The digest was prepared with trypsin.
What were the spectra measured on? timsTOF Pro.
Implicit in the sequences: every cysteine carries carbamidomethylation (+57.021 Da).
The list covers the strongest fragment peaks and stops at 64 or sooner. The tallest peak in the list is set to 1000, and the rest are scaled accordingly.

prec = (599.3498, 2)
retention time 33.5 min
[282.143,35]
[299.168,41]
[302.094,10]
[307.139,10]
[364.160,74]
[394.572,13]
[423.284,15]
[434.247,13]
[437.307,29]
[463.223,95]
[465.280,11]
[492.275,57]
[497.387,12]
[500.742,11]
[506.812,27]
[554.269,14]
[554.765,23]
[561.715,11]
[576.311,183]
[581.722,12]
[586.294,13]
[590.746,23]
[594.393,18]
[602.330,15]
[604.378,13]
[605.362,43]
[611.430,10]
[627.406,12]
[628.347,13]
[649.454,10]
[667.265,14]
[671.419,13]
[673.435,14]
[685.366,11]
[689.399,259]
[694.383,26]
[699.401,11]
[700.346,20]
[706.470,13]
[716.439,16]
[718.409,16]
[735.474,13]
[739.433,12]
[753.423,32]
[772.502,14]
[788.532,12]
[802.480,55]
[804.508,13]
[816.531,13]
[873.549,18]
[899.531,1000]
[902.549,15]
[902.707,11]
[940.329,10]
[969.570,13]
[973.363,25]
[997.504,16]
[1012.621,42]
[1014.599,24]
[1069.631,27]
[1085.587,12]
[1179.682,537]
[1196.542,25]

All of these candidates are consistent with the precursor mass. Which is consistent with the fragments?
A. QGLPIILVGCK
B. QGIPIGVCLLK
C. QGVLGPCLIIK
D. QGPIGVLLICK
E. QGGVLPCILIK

A - QGLPIILVGCK. The matched b and y ions number 11 for A, 7 for B, 3 for C, 5 for D and 3 for E.

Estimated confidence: firm
Peak assignments: [(307.139, "y2"), (364.160, "y3"), (463.223, "y4"), (576.311, "y5"), (689.399, "y6"), (802.480, "y7"), (899.531, "y8"), (1012.621, "y9"), (506.812, "y9^2"), (1069.631, "y10"), (299.168, "b3"), (735.474, "b7"), (282.143, "b3-NH3"), (492.275, "b5-NH3"), (604.378, "b6-H2O"), (605.362, "b6-NH3"), (816.531, "b8-H2O"), (873.549, "b9-H2O"), (437.307, "LPII internal")]